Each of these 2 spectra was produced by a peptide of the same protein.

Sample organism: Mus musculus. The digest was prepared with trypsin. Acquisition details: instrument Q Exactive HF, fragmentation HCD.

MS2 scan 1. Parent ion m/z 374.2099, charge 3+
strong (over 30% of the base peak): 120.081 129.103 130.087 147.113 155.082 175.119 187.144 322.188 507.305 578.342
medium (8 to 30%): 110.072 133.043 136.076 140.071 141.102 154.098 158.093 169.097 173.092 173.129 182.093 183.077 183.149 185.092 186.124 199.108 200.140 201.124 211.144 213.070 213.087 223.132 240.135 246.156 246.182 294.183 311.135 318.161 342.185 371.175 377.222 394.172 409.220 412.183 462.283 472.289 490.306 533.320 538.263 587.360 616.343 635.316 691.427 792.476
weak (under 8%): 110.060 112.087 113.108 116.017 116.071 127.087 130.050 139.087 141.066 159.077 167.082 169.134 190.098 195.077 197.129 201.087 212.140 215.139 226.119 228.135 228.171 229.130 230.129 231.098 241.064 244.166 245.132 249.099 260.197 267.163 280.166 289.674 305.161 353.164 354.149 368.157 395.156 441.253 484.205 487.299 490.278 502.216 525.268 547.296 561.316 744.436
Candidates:
1. QAETLAK[+57.0215]FR	strong, 90%
Fragment assignments: 112.087 [immonium R-NH3]; 120.081 [immonium F]; 158.093 [y1-NH3]; 175.119 [y1]; 182.093 [b2-H2O]; 183.077 [b2-NH3]; 289.674 [y4(2+)]; 305.161 [y2-NH3]; 311.135 [b3-H2O]; 322.188 [y2]; 412.183 [b4-H2O]; 490.278 [y3-NH3]; 507.305 [y3]; 525.268 [b5-H2O]; 561.316 [y4-NH3]; 578.342 [y4]; 691.427 [y5]; 792.476 [y6]

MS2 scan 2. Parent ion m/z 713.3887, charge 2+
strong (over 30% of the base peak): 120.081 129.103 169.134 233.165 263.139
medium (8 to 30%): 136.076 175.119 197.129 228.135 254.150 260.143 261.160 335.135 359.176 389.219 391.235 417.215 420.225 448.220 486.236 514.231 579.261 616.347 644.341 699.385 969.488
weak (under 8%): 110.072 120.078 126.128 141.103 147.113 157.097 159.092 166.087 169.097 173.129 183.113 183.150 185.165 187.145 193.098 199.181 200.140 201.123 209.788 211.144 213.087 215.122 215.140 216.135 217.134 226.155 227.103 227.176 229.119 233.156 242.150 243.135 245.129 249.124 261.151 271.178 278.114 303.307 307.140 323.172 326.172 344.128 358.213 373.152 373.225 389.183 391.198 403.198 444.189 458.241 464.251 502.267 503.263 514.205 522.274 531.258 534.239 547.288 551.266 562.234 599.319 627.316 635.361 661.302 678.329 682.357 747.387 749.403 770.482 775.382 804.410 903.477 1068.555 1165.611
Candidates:
1. LFPVGYNLMKPF	very strong, 99%
Fragment assignments: 120.081 [immonium F]; 136.076 [immonium Y]; 166.087 [y1]; 233.165 [a2]; 245.129 [y2-H2O]; 254.150 [internal-PVG]; 261.160 [b2]; 263.139 [y2]; 335.135 [internal-GYN]; 358.213 [b3]; 359.176 [internal-NLM]; 373.225 [y3-H2O]; 391.198 [internal-YNL]; 391.235 [y3]; 417.215 [internal-PVGY]; 448.220 [y7-NH3(2+)]; 522.274 [y4]; 531.258 [internal-PVGYN]; 635.361 [y5]; 644.341 [internal-PVGYNL]; 749.403 [y6]; 969.488 [y8]; 1068.555 [y9]; 1165.611 [y10]

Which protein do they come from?
SEC14-like 3 (S. cerevisiae) (Sec14l3, Q5SQ27).

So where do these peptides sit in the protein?
QAETLAKFR (12-20), LFPVGYNLMKPF (197-208).

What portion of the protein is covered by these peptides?
21 of 401 residues, which is 5%.